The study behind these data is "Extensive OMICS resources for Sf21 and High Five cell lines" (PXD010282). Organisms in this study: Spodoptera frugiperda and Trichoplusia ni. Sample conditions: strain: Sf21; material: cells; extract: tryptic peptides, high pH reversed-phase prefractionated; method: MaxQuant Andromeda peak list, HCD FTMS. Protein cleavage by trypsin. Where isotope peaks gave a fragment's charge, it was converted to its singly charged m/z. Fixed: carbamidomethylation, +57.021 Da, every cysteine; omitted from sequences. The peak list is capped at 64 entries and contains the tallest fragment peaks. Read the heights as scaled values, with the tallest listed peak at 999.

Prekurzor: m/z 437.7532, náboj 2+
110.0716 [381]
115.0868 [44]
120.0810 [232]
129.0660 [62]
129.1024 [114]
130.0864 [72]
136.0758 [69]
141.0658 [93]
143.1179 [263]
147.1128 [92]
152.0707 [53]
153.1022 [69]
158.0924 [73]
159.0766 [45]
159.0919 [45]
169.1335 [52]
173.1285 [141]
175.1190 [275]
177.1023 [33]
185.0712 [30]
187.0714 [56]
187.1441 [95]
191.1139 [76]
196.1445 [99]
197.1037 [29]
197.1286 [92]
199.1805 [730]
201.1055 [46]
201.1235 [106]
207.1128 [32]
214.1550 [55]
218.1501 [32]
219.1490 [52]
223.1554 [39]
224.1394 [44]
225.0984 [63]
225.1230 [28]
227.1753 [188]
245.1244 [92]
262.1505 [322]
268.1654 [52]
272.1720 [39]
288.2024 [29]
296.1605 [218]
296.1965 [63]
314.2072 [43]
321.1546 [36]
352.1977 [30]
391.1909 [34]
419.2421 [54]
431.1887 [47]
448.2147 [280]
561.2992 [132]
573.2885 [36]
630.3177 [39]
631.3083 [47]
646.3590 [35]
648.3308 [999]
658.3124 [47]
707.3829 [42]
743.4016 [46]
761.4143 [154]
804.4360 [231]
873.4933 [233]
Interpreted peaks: 175.1190 is y1, 262.1505 is y2, 391.1909 is y3, 448.2147 is y4, 561.2992 is y5, 648.3308 is y6, 761.4143 is y7, 227.1753 is b2, 314.2072 is b3, 158.0924 is y1-NH3, 245.1244 is y2-NH3, 431.1887 is y4-NH3, 630.3177 is y6-H2O, 631.3083 is y6-NH3, 743.4016 is y7-H2O, 296.1965 is b3-H2O, 199.1805 is a2, 159.0766 is int(GE-CO), 173.1285 is int(LS-CO), 187.0714 is int(GE), 201.1235 is int(LS)
Best hit: LLSLGESR (prob. 60%); LLSIGESR (prob. 40%)
These differ only by I and L, which have the same mass.
Measured neutral mass: 873.492 Da